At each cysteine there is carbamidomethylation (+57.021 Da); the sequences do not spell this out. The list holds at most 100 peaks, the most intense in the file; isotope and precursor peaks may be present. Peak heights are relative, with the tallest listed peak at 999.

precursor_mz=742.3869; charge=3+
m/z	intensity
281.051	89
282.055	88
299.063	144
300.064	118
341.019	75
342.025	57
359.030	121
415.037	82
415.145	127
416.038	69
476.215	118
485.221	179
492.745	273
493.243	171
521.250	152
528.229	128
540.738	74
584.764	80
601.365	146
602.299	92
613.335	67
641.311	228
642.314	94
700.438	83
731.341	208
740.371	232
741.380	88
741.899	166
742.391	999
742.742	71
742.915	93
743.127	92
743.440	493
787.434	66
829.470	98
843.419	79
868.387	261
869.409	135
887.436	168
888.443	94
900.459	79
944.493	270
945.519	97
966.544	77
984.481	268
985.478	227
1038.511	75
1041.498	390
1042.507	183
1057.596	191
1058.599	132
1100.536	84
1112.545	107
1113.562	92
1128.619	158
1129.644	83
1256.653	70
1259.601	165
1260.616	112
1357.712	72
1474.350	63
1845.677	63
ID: LLPDSDILVFAGPGVEYYTR (0.90)
Modifications: none
Precursor error: -1.2 ppm
Backbone bonds with an ion: 8 of 19
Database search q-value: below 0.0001
Order not shown by the fragments: L1-D6, I7-V9, G14-V15, Y17-R20
What each peak is: 415.145 is int PDSD, 492.745 is y8²⁺, 493.243 is y8²⁺ M+1, 521.250 is y9²⁺, 528.229 is int PDSDI, 602.299 is y4, 641.311 is b6, 642.314 is b6 M+1, 731.341 is y5, 742.391 is prec³⁺, 869.409 is y7-H2O, 887.436 is y7, 888.443 is y7 M+1, 966.544 is b9, 984.481 is y8, 985.478 is y8 M+1, 1041.498 is y9, 1042.507 is y9 M+1, 1112.545 is y10, 1259.601 is y11
Likely interfering peptide: HVSESEAQTQALDEVEALLR, charge 3, m/z 742.37; its peaks: 601.365 is y5, 700.438 is y6, 868.387 is b8, 1057.596 is y9

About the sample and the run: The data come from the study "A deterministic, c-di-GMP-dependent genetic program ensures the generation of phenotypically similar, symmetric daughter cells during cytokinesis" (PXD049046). The sample was prepared from Myxococcus xanthus. Experimental condition: material: cells; treatment: biotin 100 µM and cephalexin 35 µg/ml; time: 4 h; medium: 1% CTT liquid medium; extract: streptavidin enrichment of biotinylated proteins, on-bead tryptic digest. The proteins had been digested by trypsin. Acquisition details: instrument Orbitrap Exploris 480, fragmentation HCD.